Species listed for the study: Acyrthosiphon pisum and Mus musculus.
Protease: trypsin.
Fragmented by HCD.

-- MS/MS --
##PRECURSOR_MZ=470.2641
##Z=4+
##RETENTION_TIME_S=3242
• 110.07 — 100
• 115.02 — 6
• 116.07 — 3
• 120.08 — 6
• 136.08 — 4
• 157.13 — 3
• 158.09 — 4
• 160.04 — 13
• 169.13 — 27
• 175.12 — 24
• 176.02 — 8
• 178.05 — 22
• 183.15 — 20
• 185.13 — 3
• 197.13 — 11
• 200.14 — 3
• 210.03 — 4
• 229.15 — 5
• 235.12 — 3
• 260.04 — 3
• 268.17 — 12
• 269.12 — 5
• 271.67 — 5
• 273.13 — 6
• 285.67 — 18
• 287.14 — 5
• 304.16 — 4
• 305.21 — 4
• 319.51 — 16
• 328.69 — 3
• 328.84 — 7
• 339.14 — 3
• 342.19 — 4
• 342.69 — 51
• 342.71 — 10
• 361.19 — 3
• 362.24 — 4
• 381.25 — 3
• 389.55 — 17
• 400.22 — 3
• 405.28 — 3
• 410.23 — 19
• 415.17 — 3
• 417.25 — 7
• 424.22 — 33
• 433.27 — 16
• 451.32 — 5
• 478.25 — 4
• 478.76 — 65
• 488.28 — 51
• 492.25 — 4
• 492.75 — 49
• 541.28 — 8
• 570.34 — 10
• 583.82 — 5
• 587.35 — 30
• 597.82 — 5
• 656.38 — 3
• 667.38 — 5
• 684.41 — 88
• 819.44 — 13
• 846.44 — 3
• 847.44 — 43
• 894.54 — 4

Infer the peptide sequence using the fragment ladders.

In neutral form, the 4+ precursor at m/z 470.2641 has a mass of 1877.027 Da.

The y ions, taken from the C-terminus, build up from water plus a proton (19.018):
y1 175.12: +156.10 = R
y2 304.16: +129.04 = E
y3 417.25: +113.09 = L/I
y4 488.28: +71.03 = A
y5 587.35: +99.07 = V
y6 684.41: +97.06 = P
y8 894.54: +210.13 = a gap (could be L/I + P, in either order)
From the final y ion to the whole peptide (MH+): 983.49 = a stretch of undetermined residues

Stepping through the b ions from the N-terminus, beginning from a proton (1.007):
b1 362.24: +361.23 = G with the terminal +304.21
b2 433.27: +71.03 = A
b3 570.34: +137.07 = H
b5 847.44: +277.10 = a gap (could be N + Y, in either order)

Given the precursor mass, the b ion at 847.44 and the y ion at 894.54 break bonds that are 137.06 apart: H

The steps fix [+304.2071]-GAH[277.10]H[210.13]PVALER, where a mass stands for residues that they leave open. L stands for leucine or isoleucine, which have the same mass.

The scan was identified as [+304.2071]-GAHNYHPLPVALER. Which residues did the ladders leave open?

Gap 277.10 -> NY (277.106)
Gap 210.13 -> PL (210.137)
The peptide's calculated mass is 1877.023 Da.

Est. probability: 99%
Annotated peaks: immonium H at 110.07; immonium Y at 136.08; internal-AL-CO at 157.13; y1-NH3+ at 158.09; internal-PV-CO at 169.13; y1+ at 175.12; internal-AL at 185.13; internal-PV at 197.13; internal-HP at 235.12; internal-PVA at 268.17; b3++ at 285.67; y2-NH3+ at 287.14; y2+ at 304.16; intact tag at 305.21; b6+++ at 328.84; b4++ at 342.69; y6++ at 342.71; b7+++ at 361.19; b1+ at 362.24; internal-LPVA at 381.25; y3-NH3+ at 400.22; a2+ at 405.28; internal-HNY at 415.17; y3+ at 417.25; b5++ at 424.22; b2+ at 433.27; y4+ at 488.28; b6++ at 492.75; b7++ at 541.28; b3+ at 570.34; y5+ at 587.35; b8++ at 597.82; y6-NH3+ at 667.38; y6+ at 684.41; a5+ at 819.44; b5+ at 847.44; y8+ at 894.54